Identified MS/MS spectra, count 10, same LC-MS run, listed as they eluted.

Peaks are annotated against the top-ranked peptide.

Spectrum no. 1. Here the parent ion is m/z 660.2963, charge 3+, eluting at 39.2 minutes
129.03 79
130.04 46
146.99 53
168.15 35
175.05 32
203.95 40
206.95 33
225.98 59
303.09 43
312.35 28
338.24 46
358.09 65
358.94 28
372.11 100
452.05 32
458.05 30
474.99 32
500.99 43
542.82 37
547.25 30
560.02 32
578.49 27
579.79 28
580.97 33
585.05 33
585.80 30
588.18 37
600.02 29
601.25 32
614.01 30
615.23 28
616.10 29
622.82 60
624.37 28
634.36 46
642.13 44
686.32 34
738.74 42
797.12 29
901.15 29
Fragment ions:
372.11,y3
129.03,y1-H2O
622.82,y16+++
146.99,y1
500.99,y4
686.32,y6
452.05,b8++
458.05,a4
Potential peptides:
- LPQM[Oxidation]ETEGM[Oxidation]DEGKEPQK - good
Modifications: oxidation on M4 and oxidation on M9; Intensity explained: 27%; Bonds covered: 6 of 16; Precursor neutral mass: 1977.867 Da

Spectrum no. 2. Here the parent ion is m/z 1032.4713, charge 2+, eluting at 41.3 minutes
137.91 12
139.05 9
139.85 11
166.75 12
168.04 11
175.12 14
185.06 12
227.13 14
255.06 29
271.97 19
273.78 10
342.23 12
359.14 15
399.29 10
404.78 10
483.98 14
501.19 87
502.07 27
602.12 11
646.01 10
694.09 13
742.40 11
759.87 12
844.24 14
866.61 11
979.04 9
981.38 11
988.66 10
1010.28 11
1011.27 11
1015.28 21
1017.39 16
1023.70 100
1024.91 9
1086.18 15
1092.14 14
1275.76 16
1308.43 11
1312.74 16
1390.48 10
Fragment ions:
1023.70,p-H2O++
501.19,b5
255.06,y2-NH3
502.07,b5 M+1
271.97,y2
1086.18,y10
359.14,y3
844.24,y8
483.98,b5-NH3
175.12,y1
1092.14,b10
Potential peptides:
- RAASDGQYENQSPEATSPR - good
Modifications: none; Intensity explained: 50%; Bonds covered: 7 of 18; Precursor neutral mass: 2062.928 Da

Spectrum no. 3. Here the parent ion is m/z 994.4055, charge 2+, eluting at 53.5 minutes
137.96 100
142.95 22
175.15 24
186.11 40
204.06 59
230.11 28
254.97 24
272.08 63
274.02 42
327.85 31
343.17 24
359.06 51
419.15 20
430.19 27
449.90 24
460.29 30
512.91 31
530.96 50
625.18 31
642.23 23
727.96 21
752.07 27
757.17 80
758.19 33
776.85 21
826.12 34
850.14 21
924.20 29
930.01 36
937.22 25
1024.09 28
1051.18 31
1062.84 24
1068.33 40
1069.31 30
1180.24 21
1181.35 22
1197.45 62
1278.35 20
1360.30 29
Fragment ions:
1051.18,b9
937.22,b8-NH3 or y8
175.15,y1
850.14,y7
419.15,y3
Potential peptides:
- [Acetyl]-M[Oxidation]M[Oxidation]TDTQDGPSESSQIMR - good
Modifications: acetylation on the N-terminus, oxidation on M1 and oxidation on M2; Intensity explained: 9%; Bonds covered: 4 of 16; Precursor neutral mass: 1986.796 Da

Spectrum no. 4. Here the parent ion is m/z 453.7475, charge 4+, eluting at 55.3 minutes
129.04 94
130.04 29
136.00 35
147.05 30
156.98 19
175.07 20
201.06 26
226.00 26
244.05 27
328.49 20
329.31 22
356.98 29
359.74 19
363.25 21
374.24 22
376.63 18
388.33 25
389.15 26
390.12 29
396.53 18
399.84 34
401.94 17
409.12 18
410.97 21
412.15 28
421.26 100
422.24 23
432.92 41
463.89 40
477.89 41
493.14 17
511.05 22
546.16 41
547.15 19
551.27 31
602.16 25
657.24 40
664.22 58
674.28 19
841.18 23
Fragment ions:
421.26,b7++
129.04,y1-H2O
546.16,y5
477.89,b8++
147.05,y1
841.18,b7
374.24,y3
674.28,y6
547.15,y5 M+1
Potential peptides:
- HKLM[Oxidation]EADIAIQGDKVK - firm
Modifications: oxidation on M4; Intensity explained: 32%; Bonds covered: 6 of 15; Precursor neutral mass: 1810.961 Da

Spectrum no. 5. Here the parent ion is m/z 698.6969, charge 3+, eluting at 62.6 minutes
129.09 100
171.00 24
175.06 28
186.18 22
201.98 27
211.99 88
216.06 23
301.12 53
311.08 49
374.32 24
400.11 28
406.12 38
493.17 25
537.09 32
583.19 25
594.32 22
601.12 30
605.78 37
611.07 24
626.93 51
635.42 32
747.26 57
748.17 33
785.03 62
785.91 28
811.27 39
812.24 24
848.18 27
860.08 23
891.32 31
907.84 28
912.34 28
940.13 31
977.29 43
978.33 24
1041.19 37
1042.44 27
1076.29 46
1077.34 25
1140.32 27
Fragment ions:
129.09,b2
785.03,y14++
747.26,b15++
301.12,y5++
626.93,y17+++
811.27,y7
406.12,y7++
1041.19,y9
891.32,y16++
940.13,y17++
601.12,y5
912.34,y8
175.06,y1
1140.32,y10
812.24,y7 M+1
216.06,b3
Potential peptides:
- GASPNVSNVKVETPLHM[Oxidation]AAR - firm
Modifications: oxidation on M17; Intensity explained: 46%; Bonds covered: 10 of 19; Precursor neutral mass: 2093.069 Da

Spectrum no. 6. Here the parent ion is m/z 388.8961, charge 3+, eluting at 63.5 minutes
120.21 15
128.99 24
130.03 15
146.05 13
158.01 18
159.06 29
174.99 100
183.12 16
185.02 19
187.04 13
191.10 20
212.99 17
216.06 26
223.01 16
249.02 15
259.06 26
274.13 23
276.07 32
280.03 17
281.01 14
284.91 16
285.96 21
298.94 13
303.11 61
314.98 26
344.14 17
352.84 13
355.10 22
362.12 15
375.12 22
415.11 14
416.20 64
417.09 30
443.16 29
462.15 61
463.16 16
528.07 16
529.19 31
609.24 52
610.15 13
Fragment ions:
174.99,y1
462.15,y4
609.24,y5
276.07,y2
443.16,b4
216.06,b2
259.06,y2-NH3
375.12,y3
158.01,y1-NH3
344.14,b3
463.16,y4 M+1
362.12,y6++
610.15,y5 M+1
Potential peptides:
- KSQVLFSVTR - firm
Modifications: none; Intensity explained: 42%; Bonds covered: 8 of 9; Precursor neutral mass: 1163.666 Da

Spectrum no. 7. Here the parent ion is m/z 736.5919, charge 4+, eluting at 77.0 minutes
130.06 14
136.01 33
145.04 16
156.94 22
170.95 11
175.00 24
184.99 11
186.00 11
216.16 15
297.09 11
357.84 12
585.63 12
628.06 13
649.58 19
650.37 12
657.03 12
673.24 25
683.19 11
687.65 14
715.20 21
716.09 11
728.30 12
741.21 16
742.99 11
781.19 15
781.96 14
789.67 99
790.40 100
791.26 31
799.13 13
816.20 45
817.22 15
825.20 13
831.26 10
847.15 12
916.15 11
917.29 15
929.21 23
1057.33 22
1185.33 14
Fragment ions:
789.67,y14++
816.20,y7
175.00,y1
929.21,y8
1057.33,y9
156.94,y1-H2O or y2++
715.20,y6
741.21,y13++
145.04,b2
817.22,y7 M+1
1185.33,y10
799.13,y7-NH3
628.06,y5
657.03,y18+++ or y11++
847.15,b9
716.09,y6 M+1
683.19,b14++ or b8-NH3
Potential peptides:
- SGASGPENFQVGSM[Oxidation]PPAQQQITSGQMHR - firm
Modifications: oxidation on M14; Intensity explained: 48%; Bonds covered: 11 of 27; Precursor neutral mass: 2942.338 Da

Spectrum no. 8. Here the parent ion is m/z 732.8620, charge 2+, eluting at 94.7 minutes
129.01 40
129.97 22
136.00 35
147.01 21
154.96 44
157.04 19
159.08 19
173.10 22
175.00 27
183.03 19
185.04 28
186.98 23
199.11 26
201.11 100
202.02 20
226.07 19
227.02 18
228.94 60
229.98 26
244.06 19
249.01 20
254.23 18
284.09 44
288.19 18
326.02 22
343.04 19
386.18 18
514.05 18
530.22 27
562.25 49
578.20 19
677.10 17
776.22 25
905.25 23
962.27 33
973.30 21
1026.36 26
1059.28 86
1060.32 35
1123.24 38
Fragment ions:
201.11,a2
228.94,b2
562.25,y10++
1123.24,y10
136.00,Imm-Y
175.00,y1
1026.36,y9
578.20,y5
157.04,y1-H2O
677.10,y6
Potential peptides:
- DLLPGEYVQM[Oxidation]AGR - firm
Modifications: oxidation on M10; Intensity explained: 33%; Bonds covered: 6 of 12; Precursor neutral mass: 1463.709 Da

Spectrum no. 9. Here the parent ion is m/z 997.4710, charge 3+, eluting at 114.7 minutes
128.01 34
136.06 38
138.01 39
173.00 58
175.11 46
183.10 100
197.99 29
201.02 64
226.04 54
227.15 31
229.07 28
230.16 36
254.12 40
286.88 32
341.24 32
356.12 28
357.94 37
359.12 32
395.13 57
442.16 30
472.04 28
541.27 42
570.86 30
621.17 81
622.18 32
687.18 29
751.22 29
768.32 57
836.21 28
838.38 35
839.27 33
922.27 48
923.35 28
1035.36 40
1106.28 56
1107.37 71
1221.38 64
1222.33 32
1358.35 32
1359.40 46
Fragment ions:
621.17,y5
201.02,b2
173.00,a2
395.13,y3
768.32,y6
175.11,y1
254.12,b3-H2O
136.06,Imm-Y
622.18,y5 M+1
687.18,b7
751.22,y6-NH3
197.99,y3++
Potential peptides:
- VTAGNDEVEAAAQAAGIHDAIM[Oxidation]AFPEGYR - good
Modifications: oxidation on M22; Intensity explained: 33%; Bonds covered: 6 of 28; Precursor neutral mass: 2989.391 Da

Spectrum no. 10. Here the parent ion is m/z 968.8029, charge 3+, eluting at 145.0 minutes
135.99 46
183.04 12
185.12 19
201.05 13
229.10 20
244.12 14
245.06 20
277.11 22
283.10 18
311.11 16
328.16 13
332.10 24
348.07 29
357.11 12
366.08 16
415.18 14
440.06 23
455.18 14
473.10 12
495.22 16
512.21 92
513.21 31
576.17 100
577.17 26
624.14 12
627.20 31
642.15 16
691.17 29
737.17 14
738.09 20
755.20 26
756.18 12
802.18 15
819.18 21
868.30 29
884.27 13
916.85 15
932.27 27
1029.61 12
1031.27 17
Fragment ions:
576.17,y5
135.99,Imm-Y
348.07,b3-H2O
691.17,y6
932.27,y8
577.17,y5 M+1
755.20,b6
332.10,y3
819.18,y7
1031.27,y9
642.15,b5
366.08,b3
802.18,y7-NH3
737.17,b6-H2O
884.27,b7-H2O
624.14,b5-H2O
756.18,b6 M+1
Potential peptides:
- TTYFEIFTAGAGTGEVEVVIQDPM[Oxidation]GQK - good
Modifications: oxidation on M24; Intensity explained: 48%; Bonds covered: 9 of 26; Precursor neutral mass: 2903.387 Da

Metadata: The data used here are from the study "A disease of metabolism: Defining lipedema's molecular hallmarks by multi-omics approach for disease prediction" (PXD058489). Taxon: Homo sapiens. The sample: run type: fraction series; material: subcutaneous adipose tissue; fraction: gel slice 1. Enzymatic digestion was performed using trypsin. Spectra were acquired on Orbitrap Fusion Lumos. MS2 resolution: low (0.5 m/z tolerance).